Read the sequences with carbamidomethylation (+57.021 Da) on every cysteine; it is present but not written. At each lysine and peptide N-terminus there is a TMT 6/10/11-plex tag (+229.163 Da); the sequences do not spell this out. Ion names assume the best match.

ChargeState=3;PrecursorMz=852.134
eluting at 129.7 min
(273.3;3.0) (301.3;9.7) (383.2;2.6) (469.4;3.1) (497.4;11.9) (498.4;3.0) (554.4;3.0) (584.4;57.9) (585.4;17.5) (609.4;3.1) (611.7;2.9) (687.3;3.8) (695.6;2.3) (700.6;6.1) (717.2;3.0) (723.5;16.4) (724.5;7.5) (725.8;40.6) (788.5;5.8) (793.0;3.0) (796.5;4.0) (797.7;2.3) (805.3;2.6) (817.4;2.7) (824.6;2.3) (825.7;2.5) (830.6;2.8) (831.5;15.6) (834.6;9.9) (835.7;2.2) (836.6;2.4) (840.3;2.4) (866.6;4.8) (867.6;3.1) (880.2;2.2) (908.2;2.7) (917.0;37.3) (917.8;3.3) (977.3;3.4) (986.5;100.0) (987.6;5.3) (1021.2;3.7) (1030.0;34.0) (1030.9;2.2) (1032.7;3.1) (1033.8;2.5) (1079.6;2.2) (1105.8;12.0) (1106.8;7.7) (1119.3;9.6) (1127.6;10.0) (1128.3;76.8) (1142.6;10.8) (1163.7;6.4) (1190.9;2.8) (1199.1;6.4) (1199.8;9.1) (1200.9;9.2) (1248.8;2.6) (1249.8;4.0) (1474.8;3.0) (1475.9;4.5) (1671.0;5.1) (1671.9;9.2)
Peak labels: y(5) (584.4), y(7) +PD (796.5), y(11) (1249.8), y(13)++ +LS (725.8), y(17)++ (917.0), y(21)++ (1127.6), b(1) +A (301.3), b(5) (723.5), b(9) (1105.8), b(15)++ (880.2), b(17)++ +PD (986.5), b(21)++ (1190.9), y(3)-NH3 (383.2), y(9)-NH3 (1032.7), y(15)-H2O++ (830.6), b(10)-H2O (1200.9), b(14)-H2O++ (793.0), a(1) (273.3), a(3) (469.4), b(3) or y(4) (497.4), y(5) M+1 (585.4), b(5) M+1 (724.5), y(7) M+1 (797.7), y(9)-NH3 M+1 (1033.8), b(9) M+1 (1106.8)
Top candidate: APVPEPGLDLSLSPRPDSPQPR
Confidence in the match: good, 90%
Calculated monoisotopic mass: 2553.3754 Da | Share of listed intensity explained: 57% | Organism: Homo sapiens | Observed mass: 2553.380 Da | Order taken from the database: P2-E5, P6-D9, L10-S11, L12-R15, P16-D17, S18-P21

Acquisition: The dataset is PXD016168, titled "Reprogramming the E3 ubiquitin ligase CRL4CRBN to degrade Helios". The analysed material came from Homo sapiens. Recorded for this sample: run type: fraction series; strain: Jurkat; material: cells; health: T-cell acute lymphoblastic leukemia cell line; time: 4 hours; tmt channels: vehicle (DMSO) x3, ALV1 1 µM, ALV2 1 µM; fraction: 20. The sample was digested using trypsin. These are CID spectra acquired on Orbitrap Fusion Lumos. Fragments were measured at unit resolution, so match them within 0.5 m/z.